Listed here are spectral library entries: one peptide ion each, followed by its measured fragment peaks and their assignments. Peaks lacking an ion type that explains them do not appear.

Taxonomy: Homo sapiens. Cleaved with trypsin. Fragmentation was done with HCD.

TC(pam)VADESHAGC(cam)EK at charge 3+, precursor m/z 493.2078
110.071	23	imm(H)
129.066	79	AG internal
129.101	19	y1-H2O
143.118	19	VA-CO internal
147.113	27	y1
171.113	19	VA internal
246.127	44	C(pam)V-CO internal
248.107	339	a2
274.121	20	C(pam)V internal
276.102	372	b2
286.140	19	VAD internal
351.156	40	y6++
375.169	24	b3
394.671	56	y7++
450.189	32	y8-H2O++
459.193	60	y8++
459.524	69	y12+++
487.203	39	precursor-H2O+++
516.707	106	y9++
543.222	16	b5-H2O
552.226	536	y10++
564.247	103	y5
592.756	27	y11-H2O++
601.761	999	y11++
688.783	122	y12++
701.305	41	y6
788.336	32	y7
1032.411	41	y9
1103.444	39	y10
Match probability: 0.90